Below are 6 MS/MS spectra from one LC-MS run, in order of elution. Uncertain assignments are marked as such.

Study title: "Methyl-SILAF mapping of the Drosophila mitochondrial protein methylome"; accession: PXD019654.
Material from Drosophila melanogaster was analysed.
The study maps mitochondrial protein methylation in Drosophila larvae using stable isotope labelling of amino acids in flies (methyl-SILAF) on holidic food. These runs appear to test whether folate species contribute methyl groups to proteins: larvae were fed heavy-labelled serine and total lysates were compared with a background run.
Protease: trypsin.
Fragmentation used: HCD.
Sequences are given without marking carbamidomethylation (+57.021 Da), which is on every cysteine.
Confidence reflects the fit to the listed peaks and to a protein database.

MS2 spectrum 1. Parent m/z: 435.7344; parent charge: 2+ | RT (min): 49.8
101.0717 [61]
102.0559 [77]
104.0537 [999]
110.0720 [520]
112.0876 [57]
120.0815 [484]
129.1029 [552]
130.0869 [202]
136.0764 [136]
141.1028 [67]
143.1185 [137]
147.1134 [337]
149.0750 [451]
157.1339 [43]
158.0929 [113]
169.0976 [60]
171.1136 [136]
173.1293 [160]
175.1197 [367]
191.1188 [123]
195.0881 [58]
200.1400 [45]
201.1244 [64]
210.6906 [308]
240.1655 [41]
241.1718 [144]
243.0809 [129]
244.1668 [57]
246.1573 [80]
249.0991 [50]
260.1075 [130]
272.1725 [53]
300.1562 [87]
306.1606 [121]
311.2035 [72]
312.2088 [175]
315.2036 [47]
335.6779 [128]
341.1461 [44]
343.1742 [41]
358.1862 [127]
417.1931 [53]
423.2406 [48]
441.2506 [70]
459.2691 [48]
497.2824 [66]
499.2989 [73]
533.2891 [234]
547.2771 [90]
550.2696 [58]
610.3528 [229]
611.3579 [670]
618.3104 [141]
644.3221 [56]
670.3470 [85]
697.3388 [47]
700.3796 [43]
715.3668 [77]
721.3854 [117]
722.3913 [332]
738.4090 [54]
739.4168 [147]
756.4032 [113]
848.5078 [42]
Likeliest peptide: SLHGMVAR - 45%
Observed mass: 869.454 Da
Explained peaks:
101.0717 [61] (unassigned)
102.0559 [77] (unassigned)
104.0537 [999] (immonium M)
110.0720 [520] (immonium H)
112.0876 [57] (immonium R-NH3)
120.0815 [484] (unassigned)
129.1029 [552] (unassigned)
130.0869 [202] (unassigned)
136.0764 [136] (unassigned)
141.1028 [67] (unassigned)
143.1185 [137] (unassigned)
147.1134 [337] (unassigned)
149.0750 [451] (unassigned)
157.1339 [43] (unassigned)
158.0929 [113] (y1-NH3)
169.0976 [60] (unassigned)
171.1136 [136] (unassigned)
173.1293 [160] (a2)
175.1197 [367] (y1)
191.1188 [123] (unassigned)
195.0881 [58] (unassigned)
200.1400 [45] (unassigned)
201.1244 [64] (b2)
210.6906 [308] (unassigned)
240.1655 [41] (unassigned)
241.1718 [144] (unassigned)
243.0809 [129] (unassigned)
244.1668 [57] (unassigned)
246.1573 [80] (y2)
249.0991 [50] (unassigned)
260.1075 [130] (unassigned)
272.1725 [53] (unassigned)
300.1562 [87] (unassigned)
306.1606 [121] (unassigned)
311.2035 [72] (unassigned)
312.2088 [175] (unassigned)
315.2036 [47] (unassigned)
335.6779 [128] (y6²⁺)
341.1461 [44] (unassigned)
343.1742 [41] (unassigned)
358.1862 [127] (unassigned)
417.1931 [53] (unassigned)
423.2406 [48] (unassigned)
441.2506 [70] (unassigned)
459.2691 [48] (unassigned)
497.2824 [66] (unassigned)
499.2989 [73] (unassigned)
533.2891 [234] (y5)
547.2771 [90] (unassigned)
550.2696 [58] (unassigned)
610.3528 [229] (unassigned)
611.3579 [670] (unassigned)
618.3104 [141] (unassigned)
644.3221 [56] (unassigned)
670.3470 [85] (y6)
697.3388 [47] (unassigned)
700.3796 [43] (unassigned)
715.3668 [77] (unassigned)
721.3854 [117] (unassigned)
722.3913 [332] (unassigned)
738.4090 [54] (unassigned)
739.4168 [147] (unassigned)
756.4032 [113] (unassigned)
848.5078 [42] (unassigned)

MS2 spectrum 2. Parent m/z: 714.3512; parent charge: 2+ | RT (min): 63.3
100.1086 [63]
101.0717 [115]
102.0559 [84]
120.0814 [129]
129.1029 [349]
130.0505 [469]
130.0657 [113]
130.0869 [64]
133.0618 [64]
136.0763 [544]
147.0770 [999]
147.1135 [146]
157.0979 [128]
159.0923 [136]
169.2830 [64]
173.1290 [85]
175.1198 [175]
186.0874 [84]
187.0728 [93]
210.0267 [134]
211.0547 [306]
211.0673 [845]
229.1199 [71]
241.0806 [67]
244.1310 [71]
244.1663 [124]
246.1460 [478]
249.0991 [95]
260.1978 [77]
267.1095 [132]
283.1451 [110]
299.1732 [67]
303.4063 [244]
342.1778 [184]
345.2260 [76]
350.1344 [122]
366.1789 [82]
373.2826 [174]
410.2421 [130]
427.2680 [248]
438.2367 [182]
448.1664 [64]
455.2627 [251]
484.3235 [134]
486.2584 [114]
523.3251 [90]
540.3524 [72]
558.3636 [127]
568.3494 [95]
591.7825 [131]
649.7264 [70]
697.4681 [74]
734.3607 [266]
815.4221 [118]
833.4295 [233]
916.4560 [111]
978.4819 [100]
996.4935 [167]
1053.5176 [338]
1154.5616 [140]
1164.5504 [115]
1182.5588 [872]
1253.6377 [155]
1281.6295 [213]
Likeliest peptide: EHVRPDVYGEVQ - 99%
Observed mass: 1426.688 Da
Residues the ladder does not order: E1-H2, R4-D6
Explained peaks:
100.1086 [63] (unassigned)
101.0717 [115] (immonium Q)
102.0559 [84] (a1)
120.0814 [129] (unassigned)
129.1029 [349] (unassigned)
130.0505 [469] (y1-NH3)
130.0657 [113] (unassigned)
130.0869 [64] (unassigned)
133.0618 [64] (unassigned)
136.0763 [544] (immonium Y)
147.0770 [999] (y1)
147.1135 [146] (unassigned)
157.0979 [128] (unassigned)
159.0923 [136] (unassigned)
169.2830 [64] (unassigned)
173.1290 [85] (unassigned)
175.1198 [175] (unassigned)
186.0874 [84] (unassigned)
187.0728 [93] (int GE)
210.0267 [134] (unassigned)
211.0547 [306] (unassigned)
211.0673 [845] (unassigned)
229.1199 [71] (y2-NH3)
241.0806 [67] (unassigned)
244.1310 [71] (unassigned)
244.1663 [124] (unassigned)
246.1460 [478] (y2)
249.0991 [95] (b2-H2O)
260.1978 [77] (unassigned)
267.1095 [132] (b2)
283.1451 [110] (unassigned)
299.1732 [67] (unassigned)
303.4063 [244] (unassigned)
342.1778 [184] (unassigned)
345.2260 [76] (unassigned)
350.1344 [122] (int YGE)
366.1789 [82] (b3)
373.2826 [174] (unassigned)
410.2421 [130] (unassigned)
427.2680 [248] (unassigned)
438.2367 [182] (unassigned)
448.1664 [64] (unassigned)
455.2627 [251] (unassigned)
484.3235 [134] (unassigned)
486.2584 [114] (unassigned)
523.3251 [90] (unassigned)
540.3524 [72] (unassigned)
558.3636 [127] (unassigned)
568.3494 [95] (unassigned)
591.7825 [131] (b10²⁺)
649.7264 [70] (unassigned)
697.4681 [74] (unassigned)
734.3607 [266] (b6)
815.4221 [118] (b7-H2O)
833.4295 [233] (b7)
916.4560 [111] (unassigned)
978.4819 [100] (b8-H2O)
996.4935 [167] (b8)
1053.5176 [338] (b9)
1154.5616 [140] (a10)
1164.5504 [115] (b10-H2O)
1182.5588 [872] (b10)
1253.6377 [155] (a11)
1281.6295 [213] (b11)

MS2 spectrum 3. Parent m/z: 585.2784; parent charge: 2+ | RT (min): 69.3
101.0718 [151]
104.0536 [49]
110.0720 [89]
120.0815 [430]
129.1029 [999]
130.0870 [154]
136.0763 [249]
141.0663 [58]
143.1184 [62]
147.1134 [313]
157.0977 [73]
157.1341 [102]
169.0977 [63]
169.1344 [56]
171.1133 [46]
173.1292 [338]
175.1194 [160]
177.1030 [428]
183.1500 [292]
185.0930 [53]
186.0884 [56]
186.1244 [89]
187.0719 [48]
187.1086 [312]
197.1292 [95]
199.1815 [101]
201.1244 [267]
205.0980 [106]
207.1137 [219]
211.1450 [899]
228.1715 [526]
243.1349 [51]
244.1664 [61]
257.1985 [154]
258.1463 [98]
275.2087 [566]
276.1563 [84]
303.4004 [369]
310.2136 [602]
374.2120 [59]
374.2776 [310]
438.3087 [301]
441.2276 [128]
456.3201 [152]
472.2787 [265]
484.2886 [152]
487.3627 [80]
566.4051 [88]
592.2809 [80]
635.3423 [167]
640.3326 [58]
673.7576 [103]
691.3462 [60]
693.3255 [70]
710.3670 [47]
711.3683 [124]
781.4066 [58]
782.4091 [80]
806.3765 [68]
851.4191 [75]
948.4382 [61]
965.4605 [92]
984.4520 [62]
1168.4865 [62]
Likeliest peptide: GFNSEYPVEK - 99%
Protein match: Medium-chain specific acyl-CoA dehydrogenase, mitochondrial (Mcad, Q9VSA3)
Taxon: Drosophila melanogaster
Observed mass: 1168.542 Da
Residues the ladder does not order: G1-F2, S4-E5, P7-V8
Explained peaks:
101.0718 [151] (unassigned)
104.0536 [49] (unassigned)
110.0720 [89] (unassigned)
120.0815 [430] (immonium F)
129.1029 [999] (y1-H2O)
130.0870 [154] (y1-NH3)
136.0763 [249] (immonium Y)
141.0663 [58] (unassigned)
143.1184 [62] (unassigned)
147.1134 [313] (y1)
157.0977 [73] (unassigned)
157.1341 [102] (unassigned)
169.0977 [63] (unassigned)
169.1344 [56] (unassigned)
171.1133 [46] (unassigned)
173.1292 [338] (unassigned)
175.1194 [160] (unassigned)
177.1030 [428] (a2)
183.1500 [292] (unassigned)
185.0930 [53] (unassigned)
186.0884 [56] (unassigned)
186.1244 [89] (unassigned)
187.0719 [48] (unassigned)
187.1086 [312] (unassigned)
197.1292 [95] (unassigned)
199.1815 [101] (unassigned)
201.1244 [267] (unassigned)
205.0980 [106] (b2)
207.1137 [219] (unassigned)
211.1450 [899] (unassigned)
228.1715 [526] (unassigned)
243.1349 [51] (unassigned)
244.1664 [61] (unassigned)
257.1985 [154] (unassigned)
258.1463 [98] (y2-H2O)
275.2087 [566] (unassigned)
276.1563 [84] (y2)
303.4004 [369] (unassigned)
310.2136 [602] (unassigned)
374.2120 [59] (unassigned)
374.2776 [310] (unassigned)
438.3087 [301] (unassigned)
441.2276 [128] (unassigned)
456.3201 [152] (unassigned)
472.2787 [265] (y4)
484.2886 [152] (unassigned)
487.3627 [80] (unassigned)
566.4051 [88] (unassigned)
592.2809 [80] (unassigned)
635.3423 [167] (y5)
640.3326 [58] (unassigned)
673.7576 [103] (unassigned)
691.3462 [60] (unassigned)
693.3255 [70] (unassigned)
710.3670 [47] (unassigned)
711.3683 [124] (unassigned)
781.4066 [58] (unassigned)
782.4091 [80] (unassigned)
806.3765 [68] (unassigned)
851.4191 [75] (y7)
948.4382 [61] (y8-NH3)
965.4605 [92] (y8)
984.4520 [62] (unassigned)
1168.4865 [62] (unassigned)

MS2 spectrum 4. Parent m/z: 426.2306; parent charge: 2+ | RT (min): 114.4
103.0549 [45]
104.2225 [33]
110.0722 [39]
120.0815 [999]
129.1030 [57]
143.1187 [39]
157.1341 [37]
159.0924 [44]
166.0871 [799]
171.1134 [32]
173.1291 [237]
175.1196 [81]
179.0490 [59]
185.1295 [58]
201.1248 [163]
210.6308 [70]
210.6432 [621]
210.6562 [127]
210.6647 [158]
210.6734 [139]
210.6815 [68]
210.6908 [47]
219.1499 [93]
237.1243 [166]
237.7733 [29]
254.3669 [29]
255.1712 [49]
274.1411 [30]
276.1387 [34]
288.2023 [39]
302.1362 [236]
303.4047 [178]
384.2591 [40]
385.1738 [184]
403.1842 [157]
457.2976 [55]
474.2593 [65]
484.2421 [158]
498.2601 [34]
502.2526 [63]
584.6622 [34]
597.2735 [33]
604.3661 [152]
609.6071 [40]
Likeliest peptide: TVSDVIAF - 99%
Protein match: Large ribosomal subunit protein mL50 (mRpL50, Q9V3E3)
Taxon: Drosophila melanogaster
Observed mass: 850.447 Da
Residues the ladder does not order: T1-V2, S3-D4
Explained peaks:
103.0549 [45] (unassigned)
104.2225 [33] (unassigned)
110.0722 [39] (unassigned)
120.0815 [999] (immonium F)
129.1030 [57] (unassigned)
143.1187 [39] (unassigned)
157.1341 [37] (int IA-CO)
159.0924 [44] (unassigned)
166.0871 [799] (y1)
171.1134 [32] (unassigned)
173.1291 [237] (a2)
175.1196 [81] (unassigned)
179.0490 [59] (unassigned)
185.1295 [58] (int IA)
201.1248 [163] (b2)
210.6308 [70] (unassigned)
210.6432 [621] (unassigned)
210.6562 [127] (unassigned)
210.6647 [158] (unassigned)
210.6734 [139] (unassigned)
210.6815 [68] (unassigned)
210.6908 [47] (unassigned)
219.1499 [93] (unassigned)
237.1243 [166] (y2)
237.7733 [29] (unassigned)
254.3669 [29] (unassigned)
255.1712 [49] (unassigned)
274.1411 [30] (unassigned)
276.1387 [34] (unassigned)
288.2023 [39] (unassigned)
302.1362 [236] (int VSD)
303.4047 [178] (unassigned)
384.2591 [40] (unassigned)
385.1738 [184] (b4-H2O)
403.1842 [157] (b4)
457.2976 [55] (unassigned)
474.2593 [65] (a5)
484.2421 [158] (b5-H2O)
498.2601 [34] (unassigned)
502.2526 [63] (b5)
584.6622 [34] (unassigned)
597.2735 [33] (unassigned)
604.3661 [152] (unassigned)
609.6071 [40] (unassigned)

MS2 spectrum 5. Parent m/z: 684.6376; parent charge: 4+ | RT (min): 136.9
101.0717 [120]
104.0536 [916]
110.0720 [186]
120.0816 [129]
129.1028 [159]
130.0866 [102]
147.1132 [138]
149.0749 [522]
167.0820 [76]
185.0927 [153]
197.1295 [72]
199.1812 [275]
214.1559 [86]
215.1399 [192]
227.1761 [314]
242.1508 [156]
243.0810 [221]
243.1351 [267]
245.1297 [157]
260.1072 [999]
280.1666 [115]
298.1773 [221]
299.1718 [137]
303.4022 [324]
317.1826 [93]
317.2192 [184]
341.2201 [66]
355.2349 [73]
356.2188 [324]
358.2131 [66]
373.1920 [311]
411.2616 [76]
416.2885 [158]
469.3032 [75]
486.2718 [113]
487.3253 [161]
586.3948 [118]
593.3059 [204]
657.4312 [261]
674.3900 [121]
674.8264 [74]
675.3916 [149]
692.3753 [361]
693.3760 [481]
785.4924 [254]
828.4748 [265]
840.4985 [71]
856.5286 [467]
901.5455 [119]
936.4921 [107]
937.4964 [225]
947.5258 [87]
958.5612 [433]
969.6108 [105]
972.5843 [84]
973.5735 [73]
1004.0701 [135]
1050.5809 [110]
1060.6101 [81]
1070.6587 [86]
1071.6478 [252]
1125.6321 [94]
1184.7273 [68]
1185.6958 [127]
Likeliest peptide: MQLLEIITHPGTSKDTIAQAVAVGLK via the M+1 peak - 99%
Protein match: Trifunctional enzyme subunit alpha, mitochondrial (Mtpalpha, Q9V397)
Taxon: Drosophila melanogaster
Observed mass: 2734.521 Da (M+1 peak)
Residues the ladder does not order: M1-Q2, T8-H9, P10-K14, G24-L25
Explained peaks:
101.0717 [120] (immonium Q)
104.0536 [916] (immonium M)
110.0720 [186] (immonium H)
120.0816 [129] (unassigned)
129.1028 [159] (y1-H2O)
130.0866 [102] (y1-NH3)
147.1132 [138] (y1)
149.0749 [522] (unassigned)
167.0820 [76] (unassigned)
185.0927 [153] (unassigned)
197.1295 [72] (int IT-H2O)
199.1812 [275] (int LL-CO)
214.1559 [86] (int QL-CO)
215.1399 [192] (int IT)
227.1761 [314] (int LL)
242.1508 [156] (int QL)
243.0810 [221] (b2-NH3)
243.1351 [267] (int LE)
245.1297 [157] (unassigned)
260.1072 [999] (b2)
280.1666 [115] (unassigned)
298.1773 [221] (unassigned)
299.1718 [137] (int QAV)
303.4022 [324] (unassigned)
317.1826 [93] (int TSK)
317.2192 [184] (y3)
341.2201 [66] (int AVAV)
355.2349 [73] (int QLL)
356.2188 [324] (int LLE)
358.2131 [66] (unassigned)
373.1920 [311] (b3)
411.2616 [76] (unassigned)
416.2885 [158] (y4)
469.3032 [75] (int LLEI)
486.2718 [113] (b4)
487.3253 [161] (y5)
586.3948 [118] (y6)
593.3059 [204] (unassigned)
657.4312 [261] (y7)
674.3900 [121] (unassigned)
674.8264 [74] (unassigned)
675.3916 [149] (unassigned)
692.3753 [361] (unassigned)
693.3760 [481] (b19³⁺)
785.4924 [254] (y8)
828.4748 [265] (y17²⁺)
840.4985 [71] (unassigned)
856.5286 [467] (y9)
901.5455 [119] (unassigned)
936.4921 [107] (unassigned)
937.4964 [225] (unassigned)
947.5258 [87] (y19²⁺)
958.5612 [433] (unassigned)
969.6108 [105] (y10)
972.5843 [84] (unassigned)
973.5735 [73] (unassigned)
1004.0701 [135] (y20²⁺)
1050.5809 [110] (unassigned)
1060.6101 [81] (y21²⁺)
1070.6587 [86] (y11)
1071.6478 [252] (unassigned)
1125.6321 [94] (unassigned)
1184.7273 [68] (unassigned)
1185.6958 [127] (y12)

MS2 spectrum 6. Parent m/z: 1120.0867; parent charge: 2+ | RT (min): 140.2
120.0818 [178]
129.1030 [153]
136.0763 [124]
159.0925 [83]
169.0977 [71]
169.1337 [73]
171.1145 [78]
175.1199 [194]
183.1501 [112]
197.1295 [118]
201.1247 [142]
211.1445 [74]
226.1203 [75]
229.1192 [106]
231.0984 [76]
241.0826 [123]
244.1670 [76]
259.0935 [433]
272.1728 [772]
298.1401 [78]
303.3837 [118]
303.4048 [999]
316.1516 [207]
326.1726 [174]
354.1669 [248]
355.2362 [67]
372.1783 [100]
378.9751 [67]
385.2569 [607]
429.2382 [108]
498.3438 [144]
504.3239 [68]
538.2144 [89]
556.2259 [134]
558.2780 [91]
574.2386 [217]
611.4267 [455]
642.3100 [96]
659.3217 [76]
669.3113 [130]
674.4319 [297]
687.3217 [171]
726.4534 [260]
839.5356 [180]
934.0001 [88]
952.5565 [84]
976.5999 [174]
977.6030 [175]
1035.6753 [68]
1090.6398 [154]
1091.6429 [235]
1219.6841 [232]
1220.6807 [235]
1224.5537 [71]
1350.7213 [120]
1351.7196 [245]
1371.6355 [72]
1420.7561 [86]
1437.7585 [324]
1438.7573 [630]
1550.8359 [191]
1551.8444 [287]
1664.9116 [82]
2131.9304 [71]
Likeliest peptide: EEISDLLSMENHIDLIIPR via the M+2 peak - 98%
Protein match: Delta-1-pyrroline-5-carboxylate synthase (P5CS, Q9VNW6)
Taxon: Drosophila melanogaster
Observed mass: 2238.159 Da (M+2 peak)
Residues the ladder does not order: S4-D5
Explained peaks:
120.0818 [178] (unassigned)
129.1030 [153] (unassigned)
136.0763 [124] (unassigned)
159.0925 [83] (unassigned)
169.0977 [71] (unassigned)
169.1337 [73] (unassigned)
171.1145 [78] (unassigned)
175.1199 [194] (y1)
183.1501 [112] (int IP-CO)
197.1295 [118] (unassigned)
201.1247 [142] (int IS)
211.1445 [74] (int IP)
226.1203 [75] (unassigned)
229.1192 [106] (int DL)
231.0984 [76] (a2)
241.0826 [123] (b2-H2O)
244.1670 [76] (unassigned)
259.0935 [433] (b2)
272.1728 [772] (y2)
298.1401 [78] (int ISD-H2O)
303.3837 [118] (unassigned)
303.4048 [999] (unassigned)
316.1516 [207] (int ISD)
326.1726 [174] (unassigned)
354.1669 [248] (b3-H2O)
355.2362 [67] (unassigned)
372.1783 [100] (b3)
378.9751 [67] (unassigned)
385.2569 [607] (y3)
429.2382 [108] (int ISDL)
498.3438 [144] (y4)
504.3239 [68] (unassigned)
538.2144 [89] (unassigned)
556.2259 [134] (b5-H2O)
558.2780 [91] (unassigned)
574.2386 [217] (b5)
611.4267 [455] (y5)
642.3100 [96] (unassigned)
659.3217 [76] (unassigned)
669.3113 [130] (b6-H2O)
674.4319 [297] (unassigned)
687.3217 [171] (b6)
726.4534 [260] (y6)
839.5356 [180] (y7)
934.0001 [88] (unassigned)
952.5565 [84] (unassigned)
976.5999 [174] (y8)
977.6030 [175] (y8 13C)
1035.6753 [68] (unassigned)
1090.6398 [154] (y9)
1091.6429 [235] (y9 13C)
1219.6841 [232] (y10)
1220.6807 [235] (y10 13C)
1224.5537 [71] (unassigned)
1350.7213 [120] (y11)
1351.7196 [245] (y11 13C)
1371.6355 [72] (unassigned)
1420.7561 [86] (unassigned)
1437.7585 [324] (y12)
1438.7573 [630] (y12 13C)
1550.8359 [191] (y13)
1551.8444 [287] (y13 13C)
1664.9116 [82] (unassigned)
2131.9304 [71] (unassigned)